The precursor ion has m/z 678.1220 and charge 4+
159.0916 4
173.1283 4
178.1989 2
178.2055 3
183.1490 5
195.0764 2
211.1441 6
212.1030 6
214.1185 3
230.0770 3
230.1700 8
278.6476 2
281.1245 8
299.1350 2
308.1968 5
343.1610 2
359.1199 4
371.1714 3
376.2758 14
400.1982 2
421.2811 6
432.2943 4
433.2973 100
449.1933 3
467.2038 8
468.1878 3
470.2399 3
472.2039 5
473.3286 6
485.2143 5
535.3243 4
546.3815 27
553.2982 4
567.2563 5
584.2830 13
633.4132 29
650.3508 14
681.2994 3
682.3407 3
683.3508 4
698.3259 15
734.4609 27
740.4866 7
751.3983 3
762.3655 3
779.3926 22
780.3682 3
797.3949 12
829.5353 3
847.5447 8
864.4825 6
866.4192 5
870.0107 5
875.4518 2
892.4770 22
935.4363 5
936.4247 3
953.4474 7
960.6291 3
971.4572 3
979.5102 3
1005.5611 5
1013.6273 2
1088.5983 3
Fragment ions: 376.28 (y1), 433.30 (y2), 546.38 (y3), 633.41 (y4), 734.46 (y5), 847.54 (y6), 960.63 (y7), 870.01 (y14^2), 212.10 (b2), 299.14 (b3), 485.21 (b4), 584.28 (b5), 698.33 (b6), 797.39 (b7), 971.46 (b9), 829.54 (y6-18), 195.08 (b2-17), 281.12 (b3-18), 467.20 (b4-18), 468.19 (b4-17), 567.26 (b5-17), 681.30 (b6-17), 780.37 (b7-17), 866.42 (b8-18), 953.45 (b9-18), 183.15 (internal PL-28), 211.14 (internal PL), 214.12 (internal VN), 230.08 (internal ND), 308.20 (internal PPL), 343.16 (internal LND), 359.12 (internal NDE), 371.17 (internal PSW), 400.20 (internal WVN), 421.28 (internal PPLL), 470.24 (internal PSWV), 472.20 (internal LNDE), 535.32 (internal PPLLN), 553.30 (internal PLLND), 650.35 (internal PPLLND), 682.34 (internal PLLNDE), 683.35 (internal PSWVNV), 159.09 (W immonium), 230.17 (intact tag)
Candidates: {"NPSWVNVSSPPLLNDELLTSLGK[TMT6plex]": "99%"}
Monoisotopic mass: 2708.4588 Da; Precursor mass error: +0.0 ppm; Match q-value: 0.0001; Taxon: Mus musculus; Measured neutral mass: 2708.459 Da; Stretches of unproven order: N1-P2, P10-E16

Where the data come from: Derived from Mus musculus. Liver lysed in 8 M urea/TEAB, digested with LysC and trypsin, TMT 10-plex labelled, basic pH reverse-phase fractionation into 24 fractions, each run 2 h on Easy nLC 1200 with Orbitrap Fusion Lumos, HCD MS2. Recorded for this sample: run type: fraction series; material: liver; genotype: Hlcs floxed; time: 24 h fasted; tmt mix: eGFP-injected control and iCre-injected Hlcs liver knockout; fraction: 7. The digest was prepared with trypsin. For these measurements the instrument was Orbitrap Fusion Lumos and fragmentation was done by HCD.